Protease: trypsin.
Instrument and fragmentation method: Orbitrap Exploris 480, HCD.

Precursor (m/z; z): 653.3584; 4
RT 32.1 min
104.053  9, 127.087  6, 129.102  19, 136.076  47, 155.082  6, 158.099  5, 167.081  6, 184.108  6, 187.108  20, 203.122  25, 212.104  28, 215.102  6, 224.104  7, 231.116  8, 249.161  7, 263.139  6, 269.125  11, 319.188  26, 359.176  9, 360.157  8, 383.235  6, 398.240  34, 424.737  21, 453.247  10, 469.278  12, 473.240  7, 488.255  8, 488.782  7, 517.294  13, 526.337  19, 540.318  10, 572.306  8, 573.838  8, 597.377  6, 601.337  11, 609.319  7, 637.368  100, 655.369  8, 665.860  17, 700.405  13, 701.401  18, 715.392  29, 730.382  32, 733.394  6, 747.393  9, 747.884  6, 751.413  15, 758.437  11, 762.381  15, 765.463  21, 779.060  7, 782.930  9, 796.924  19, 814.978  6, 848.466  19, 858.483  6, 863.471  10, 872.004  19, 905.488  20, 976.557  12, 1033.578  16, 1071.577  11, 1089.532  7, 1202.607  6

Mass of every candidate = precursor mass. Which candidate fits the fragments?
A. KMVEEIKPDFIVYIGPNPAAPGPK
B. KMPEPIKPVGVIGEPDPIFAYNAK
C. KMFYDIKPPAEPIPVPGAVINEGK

The answer is A. Matched b and y ion counts: 18 for A, 0 for B and 1 for C.

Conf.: near certain
Ion assignments: 104.053 imm M, 127.087 internal-GP-CO, 129.102 y1-H2O, 136.076 imm Y, 155.082 internal-GP, 184.108 internal-PN-CO, 203.122 internal-MV-CO, 212.104 internal-PN, 231.116 internal-MV, 263.139 internal-VY, 269.125 internal-GPN, 319.188 y7++, 360.157 internal-MVE, 398.240 y4, 424.737 y9++, 453.247 y10++, 469.278 y5, 473.240 internal-PDFI, 488.255 b4, 540.318 y6, 572.306 internal-PDFIV, 609.319 b10++, 637.368 y7, 665.860 b11++, 715.392 b12++, 730.382 b6, 751.413 y8, 796.924 b13++, 848.466 y9, 858.483 b7, 905.488 y10, 1071.577 b19++